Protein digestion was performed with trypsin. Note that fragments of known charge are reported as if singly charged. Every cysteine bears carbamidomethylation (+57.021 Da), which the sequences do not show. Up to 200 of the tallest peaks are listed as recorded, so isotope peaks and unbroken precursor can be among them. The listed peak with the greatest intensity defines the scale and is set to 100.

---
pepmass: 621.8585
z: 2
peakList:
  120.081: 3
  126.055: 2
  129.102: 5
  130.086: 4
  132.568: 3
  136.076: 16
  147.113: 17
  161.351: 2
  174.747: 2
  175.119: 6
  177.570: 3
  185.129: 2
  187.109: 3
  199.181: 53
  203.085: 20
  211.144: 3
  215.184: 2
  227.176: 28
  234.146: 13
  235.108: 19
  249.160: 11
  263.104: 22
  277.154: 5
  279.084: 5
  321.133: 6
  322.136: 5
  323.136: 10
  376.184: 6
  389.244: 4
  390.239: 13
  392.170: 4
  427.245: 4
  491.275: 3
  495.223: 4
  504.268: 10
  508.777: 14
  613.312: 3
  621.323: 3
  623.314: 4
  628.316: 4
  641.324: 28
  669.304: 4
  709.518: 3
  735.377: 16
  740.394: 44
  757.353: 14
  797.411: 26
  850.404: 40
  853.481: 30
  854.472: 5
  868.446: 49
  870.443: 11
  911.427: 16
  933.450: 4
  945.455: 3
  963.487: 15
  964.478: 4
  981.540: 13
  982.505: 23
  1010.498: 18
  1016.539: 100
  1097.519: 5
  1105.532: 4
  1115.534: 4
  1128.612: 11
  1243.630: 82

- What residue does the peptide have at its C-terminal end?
  Lysine (K)

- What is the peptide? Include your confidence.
  1. IIYLVHDELK, probability 0.99

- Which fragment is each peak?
  147.113 -> y1, 389.244 -> y3, 504.268 -> y4, 641.324 -> y5, 740.394 -> y6, 853.481 -> y7, 427.245 -> y7^2+, 1016.539 -> y8, 508.777 -> y8^2+, 227.176 -> b2, 390.239 -> b3, 854.472 -> b7, 129.102 -> y1-18, 130.086 -> y1-17, 199.181 -> a2, 249.160 -> internal-IY-28, 277.154 -> internal-IY, 495.223 -> internal-HDEL, 136.076 -> immonium Y

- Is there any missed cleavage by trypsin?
  Zero missed sites.

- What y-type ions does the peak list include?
  y1, y3, y4, y5, y6, y7 and y8.

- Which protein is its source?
  Proteasome subunit alpha type (LOC118267530, A0A9R0D263, Spodoptera frugiperda), residues 197 to 206; number of other genes with the same peptide: 1.